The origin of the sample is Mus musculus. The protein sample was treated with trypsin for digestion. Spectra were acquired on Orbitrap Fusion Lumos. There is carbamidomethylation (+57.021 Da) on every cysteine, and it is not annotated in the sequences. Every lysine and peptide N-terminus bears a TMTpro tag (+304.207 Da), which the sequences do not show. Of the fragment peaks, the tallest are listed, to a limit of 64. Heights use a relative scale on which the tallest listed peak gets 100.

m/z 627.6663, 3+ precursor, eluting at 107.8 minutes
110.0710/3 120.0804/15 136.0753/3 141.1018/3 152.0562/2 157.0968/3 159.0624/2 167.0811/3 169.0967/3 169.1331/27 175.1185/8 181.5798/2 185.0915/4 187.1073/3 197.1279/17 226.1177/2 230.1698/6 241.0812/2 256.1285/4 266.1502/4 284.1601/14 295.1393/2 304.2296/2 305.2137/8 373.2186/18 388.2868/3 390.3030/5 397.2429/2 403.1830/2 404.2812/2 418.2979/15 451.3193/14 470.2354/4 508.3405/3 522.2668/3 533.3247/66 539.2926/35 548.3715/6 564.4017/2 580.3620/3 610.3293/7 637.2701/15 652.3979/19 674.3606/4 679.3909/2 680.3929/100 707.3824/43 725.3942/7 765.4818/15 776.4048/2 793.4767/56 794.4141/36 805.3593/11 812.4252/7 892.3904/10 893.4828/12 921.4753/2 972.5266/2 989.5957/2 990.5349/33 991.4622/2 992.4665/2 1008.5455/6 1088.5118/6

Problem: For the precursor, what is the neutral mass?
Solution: First m/z − 1.00728, then × 3: 1879.977 Da.

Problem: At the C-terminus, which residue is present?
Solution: R, arginine.

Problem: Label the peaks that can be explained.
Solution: y1 +R (175.1185); y3 +PT (373.2186); y5 +PS[Phospho] (637.2701); y7 +PA (805.3593); y7++ (403.1830); y8 +S (892.3904); y9 +V (991.4622); y10 +P (1088.5118); b1 +I (418.2979); b2 +D (533.3247); b3 +F (680.3929); b4 +I (793.4767); b6 +PV (989.5957); y5-H3PO4 (539.2926); y6-H3PO4 (610.3293); y7-H3PO4 (707.3824); y8-H3PO4 (794.4141); y9-H3PO4 (893.4828); y10-H3PO4 (990.5349); a1 (390.3030); a3 (652.3979); a4 (765.4818); PA-CO internal (141.1018); SP-CO internal (157.0968); SP-H2O internal (167.0811); PA internal (169.0967); PV-CO internal (169.1331); SP internal (185.0915); VS internal (187.1073); PV internal (197.1279); SPA internal (256.1285); PAP internal (266.1502); PVS internal (284.1601); IPVS internal (397.2429); immonium F (120.0804); whole tag (305.2137)

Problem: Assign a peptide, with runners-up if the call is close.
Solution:
1. IDFIPVSPAPS[Phospho]PTR: 98%

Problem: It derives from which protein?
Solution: P2R1A-PPP2R2A-interacting phosphatase regulator 1 (Pabir1, Q9DB52), residues 134 to 147.

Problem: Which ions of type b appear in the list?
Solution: b1, b2, b3, b4 and b6.

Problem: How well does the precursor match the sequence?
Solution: The calculated m/z is 627.6663, so the error is +0.1 ppm.

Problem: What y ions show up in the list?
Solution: y1, y3, y5, y7, y8, y9 and y10.